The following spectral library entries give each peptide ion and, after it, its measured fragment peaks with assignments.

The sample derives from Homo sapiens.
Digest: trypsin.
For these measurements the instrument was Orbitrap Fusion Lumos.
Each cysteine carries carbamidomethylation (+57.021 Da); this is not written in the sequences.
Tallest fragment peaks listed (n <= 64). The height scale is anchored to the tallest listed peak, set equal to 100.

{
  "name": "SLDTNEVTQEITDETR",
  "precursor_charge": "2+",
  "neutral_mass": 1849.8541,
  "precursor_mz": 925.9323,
  "moz": [158.723, 159.092, 173.127, 175.118, 196.402, 201.123, 216.096, 217.082, 244.092, 276.165, 361.243, 365.217, 405.207, 435.221, 460.163, 503.225, 520.237, 531.233, 552.228, 565.333, 621.283, 631.338, 642.272, 642.419, 649.364, 660.277, 666.382, 683.457, 685.455, 734.360, 787.429, 863.407, 908.556, 917.554, 991.468, 1092.514, 1103.623, 1191.580, 1304.705, 1320.628, 1397.643, 1405.747, 1434.668, 1651.783],
  "y": [5, 5, 14, 8, 6, 15, 7, 11, 10, 14, 11, 14, 11, 10, 10, 9, 12, 9, 7, 8, 33, 11, 8, 18, 9, 14, 8, 12, 8, 16, 22, 23, 14, 21, 25, 100, 8, 52, 14, 18, 10, 12, 17, 9],
  "ann": ["", "", "a2", "y1", "", "b2", "int. TN", "int. DT", "int. NE", "y2", "", "", "y3", "", "int. DTNE", "", "y4", "b5", "", "", "y5", "", "b6-H2O", "", "", "b6", "", "", "", "y6", "", "y7", "", "", "y8", "y9", "", "y10", "", "y11", "", "", "y12", ""]
}
Probability: 0.99

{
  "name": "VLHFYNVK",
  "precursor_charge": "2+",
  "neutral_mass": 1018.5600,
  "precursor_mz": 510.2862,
  "moz": [110.071, 115.087, 120.081, 129.102, 129.113, 130.086, 136.076, 147.113, 171.150, 175.119, 178.215, 183.150, 185.165, 198.124, 199.108, 199.181, 211.144, 213.087, 213.160, 226.119, 227.102, 234.146, 241.082, 242.187, 246.182, 251.150, 253.154, 285.135, 300.118, 339.241, 350.219, 395.727, 404.240, 405.764, 405.859, 436.256, 453.774, 454.266, 460.754, 485.307, 492.283, 523.289, 533.308, 550.752, 564.352, 582.362, 585.374, 607.287, 608.286, 634.315, 665.858, 670.355, 682.425, 693.387, 710.413, 718.413, 774.386, 792.417, 794.376, 807.457, 810.518, 923.422, 923.606, 989.452],
  "y": [12, 7, 3, 32, 2, 5, 6, 11, 5, 4, 4, 10, 36, 9, 7, 4, 7, 3, 12, 40, 6, 4, 4, 3, 2, 3, 3, 6, 2, 3, 7, 5, 27, 8, 5, 5, 3, 6, 6, 4, 2, 5, 2, 2, 4, 100, 2, 4, 6, 2, 3, 12, 61, 3, 2, 3, 4, 6, 4, 23, 9, 4, 3, 3],
  "ann": ["imm(H)", "", "imm(F)", "y1-H2O", "", "y1-NH3", "imm(Y)", "y1", "", "", "", "", "a2", "", "", "", "", "", "b2", "", "", "", "", "", "y2", "", "", "", "", "", "b3", "", "", "", "", "", "", "", "y7++", "", "", "y4", "", "", "", "", "", "", "", "", "", "y5", "", "", "", "", "", "", "", "", "", "", "", ""]
}
Probability: 0.99